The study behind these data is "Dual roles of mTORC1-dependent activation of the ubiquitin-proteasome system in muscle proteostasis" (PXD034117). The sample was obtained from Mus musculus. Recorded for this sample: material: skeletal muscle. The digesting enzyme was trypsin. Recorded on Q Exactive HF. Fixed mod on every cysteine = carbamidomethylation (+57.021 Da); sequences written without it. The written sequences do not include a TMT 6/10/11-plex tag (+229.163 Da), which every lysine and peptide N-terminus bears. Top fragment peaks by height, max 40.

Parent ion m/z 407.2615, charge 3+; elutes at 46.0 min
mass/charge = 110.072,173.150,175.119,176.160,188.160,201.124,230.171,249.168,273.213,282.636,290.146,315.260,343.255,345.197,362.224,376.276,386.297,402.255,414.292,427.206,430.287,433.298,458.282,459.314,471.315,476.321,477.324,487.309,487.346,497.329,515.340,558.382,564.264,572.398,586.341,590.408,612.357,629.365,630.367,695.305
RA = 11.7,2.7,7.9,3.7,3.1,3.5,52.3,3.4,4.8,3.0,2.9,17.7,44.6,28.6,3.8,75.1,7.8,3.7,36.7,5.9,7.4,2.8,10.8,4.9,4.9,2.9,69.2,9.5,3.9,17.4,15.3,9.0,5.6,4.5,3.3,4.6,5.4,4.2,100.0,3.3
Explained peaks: 376.276 is y1 +K | 477.324 is y2 +T | 590.408 is y3 +L | 343.255 is b1 +L | 414.292 is b2 +A | 515.340 is b3 +T | 630.367 is b4 +D | 459.314 is y2-H2O | 572.398 is y3-H2O | 497.329 is b3-H2O | 612.357 is b4-H2O | 315.260 is a1 | 386.297 is a2 | 487.346 is a3 | 230.171 is tag ion
Candidate: LATDLTK
Match confidence: almost certain
Mods: only the fixed ones | Chemical formula: C49[13C]8H100N10[15N]2O16 | Share of listed intensity explained: 75% | Bonds covered: 6 of 6 | From protein: Albumin (Alb, P07724) | Location: 258-264 | Observed mass: 1218.763 Da